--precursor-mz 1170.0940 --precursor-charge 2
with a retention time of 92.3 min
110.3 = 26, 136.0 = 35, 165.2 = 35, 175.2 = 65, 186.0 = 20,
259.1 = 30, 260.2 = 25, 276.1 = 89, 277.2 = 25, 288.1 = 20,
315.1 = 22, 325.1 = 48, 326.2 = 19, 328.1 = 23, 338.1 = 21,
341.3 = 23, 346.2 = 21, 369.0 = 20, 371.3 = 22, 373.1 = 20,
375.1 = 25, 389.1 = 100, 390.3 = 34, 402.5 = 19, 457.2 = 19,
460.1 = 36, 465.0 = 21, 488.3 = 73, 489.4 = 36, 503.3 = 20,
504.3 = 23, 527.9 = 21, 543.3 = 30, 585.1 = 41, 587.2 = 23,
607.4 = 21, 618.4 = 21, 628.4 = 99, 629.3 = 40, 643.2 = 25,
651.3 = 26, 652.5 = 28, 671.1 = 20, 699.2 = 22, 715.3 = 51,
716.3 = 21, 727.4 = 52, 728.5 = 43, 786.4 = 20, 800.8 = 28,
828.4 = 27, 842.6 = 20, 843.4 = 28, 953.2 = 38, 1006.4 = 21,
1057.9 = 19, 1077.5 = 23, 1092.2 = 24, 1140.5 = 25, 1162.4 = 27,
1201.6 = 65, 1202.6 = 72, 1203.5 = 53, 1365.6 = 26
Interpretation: M(ox)QLVNLLM(ox)YPVYDVPEQVR (0.99)
Modifications: oxidation on M1 and oxidation on M8
Calculated mass: 2338.1701 Da
Matched intensity: 38%
Backbone bonds with an ion: 9 of 18
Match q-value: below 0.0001
Protein's organism: Salmonella phage
Neutral mass: 2338.173 Da
Order not fixed by the main ion series: M1-Q2, N5-L6, M8-Y9, P10-D13, P15-V18
Labelled peaks:
110.3 = 26 unassigned, 136.0 = 35 imm(Y), 165.2 = 35 unassigned, 175.2 = 65 y1, 186.0 = 20 unassigned,
259.1 = 30 b2-NH3, 260.2 = 25 unassigned, 276.1 = 89 b2, 277.2 = 25 unassigned, 288.1 = 20 unassigned,
315.1 = 22 unassigned, 325.1 = 48 unassigned, 326.2 = 19 unassigned, 328.1 = 23 unassigned, 338.1 = 21 unassigned,
341.3 = 23 unassigned, 346.2 = 21 unassigned, 369.0 = 20 unassigned, 371.3 = 22 b3-H2O, 373.1 = 20 unassigned,
375.1 = 25 unassigned, 389.1 = 100 b3, 390.3 = 34 b3 iso1, 402.5 = 19 unassigned, 457.2 = 19 unassigned,
460.1 = 36 unassigned, 465.0 = 21 unassigned, 488.3 = 73 b4, 489.4 = 36 unassigned, 503.3 = 20 unassigned,
504.3 = 23 unassigned, 527.9 = 21 unassigned, 543.3 = 30 unassigned, 585.1 = 41 unassigned, 587.2 = 23 unassigned,
607.4 = 21 unassigned, 618.4 = 21 unassigned, 628.4 = 99 y5, 629.3 = 40 y5 iso1, 643.2 = 25 unassigned,
651.3 = 26 unassigned, 652.5 = 28 unassigned, 671.1 = 20 unassigned, 699.2 = 22 unassigned, 715.3 = 51 b6,
716.3 = 21 b6 iso1, 727.4 = 52 y6, 728.5 = 43 unassigned, 786.4 = 20 unassigned, 800.8 = 28 unassigned,
828.4 = 27 b7, 842.6 = 20 unassigned, 843.4 = 28 unassigned, 953.2 = 38 unassigned, 1006.4 = 21 unassigned,
1057.9 = 19 unassigned, 1077.5 = 23 unassigned, 1092.2 = 24 unassigned, 1140.5 = 25 unassigned, 1162.4 = 27 unassigned,
1201.6 = 65 y10, 1202.6 = 72 unassigned, 1203.5 = 53 unassigned, 1365.6 = 26 unassigned

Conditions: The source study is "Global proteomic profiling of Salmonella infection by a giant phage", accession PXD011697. Sample organism: Salmonella phage SPN3US. The digestion used trypsin. Instrument: Orbitrap Fusion Lumos. Fragment tolerance: 0.5 m/z.